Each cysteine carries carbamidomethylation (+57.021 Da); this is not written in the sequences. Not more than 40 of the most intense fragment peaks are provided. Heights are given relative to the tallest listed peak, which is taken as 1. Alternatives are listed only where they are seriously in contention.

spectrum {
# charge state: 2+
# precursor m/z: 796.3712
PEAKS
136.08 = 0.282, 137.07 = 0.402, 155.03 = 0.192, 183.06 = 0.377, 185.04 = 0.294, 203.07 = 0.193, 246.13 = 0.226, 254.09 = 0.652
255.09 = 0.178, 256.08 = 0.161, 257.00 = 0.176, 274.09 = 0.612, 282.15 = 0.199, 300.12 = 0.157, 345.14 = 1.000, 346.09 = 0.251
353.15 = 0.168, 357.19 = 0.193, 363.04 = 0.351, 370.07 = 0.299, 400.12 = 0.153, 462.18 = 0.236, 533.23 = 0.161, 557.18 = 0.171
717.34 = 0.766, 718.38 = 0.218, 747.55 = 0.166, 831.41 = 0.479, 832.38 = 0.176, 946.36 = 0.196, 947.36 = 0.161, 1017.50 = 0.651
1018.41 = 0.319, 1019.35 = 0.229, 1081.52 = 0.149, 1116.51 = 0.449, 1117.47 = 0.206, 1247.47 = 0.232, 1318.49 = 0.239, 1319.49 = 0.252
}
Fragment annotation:
mz,ion
155.03,y1
370.07,y3
533.23,y4
717.34,y6
831.41,y7
946.36,y8
1017.50,y9
1116.51,y10
1247.47,y11
274.09,b2
345.14,b3
137.07,y1-H2O
353.15,y3-NH3
557.18,b5-H2O
1319.49,b12-NH3
246.13,a2
1318.49,y12 or b12-H2O
136.08,imm Y
718.38,y6 iso1
832.38,y7 iso1
1018.41,y9 iso1
1117.47,y10 iso1
Possible sequences: {"LCAMVADNPSYNTK[+8.0142]": "99%"}
Mods: a heavy SILAC label on K14
Elemental formula: C60[13C]6H106N16[15N]2O23S2
Theoretical neutral mass: 1590.7262 Da
Precursor mass error: +1.1 ppm
Explained intensity: 64%
Protein: DNA ligase 3 (LIG3, P49916)
Position in protein: 269-282
Species: Homo sapiens
Order taken from the database: L1-C2, P9-S10, N12-T13

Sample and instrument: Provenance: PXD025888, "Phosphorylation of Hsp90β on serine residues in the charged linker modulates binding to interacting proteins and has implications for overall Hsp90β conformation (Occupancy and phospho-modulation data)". Derived from Homo sapiens. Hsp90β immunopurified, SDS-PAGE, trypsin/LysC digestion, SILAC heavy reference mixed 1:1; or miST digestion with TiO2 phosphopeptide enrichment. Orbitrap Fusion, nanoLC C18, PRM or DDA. Data were collected on Orbitrap Fusion. Low-resolution MS/MS; allow 0.5 m/z on fragment masses.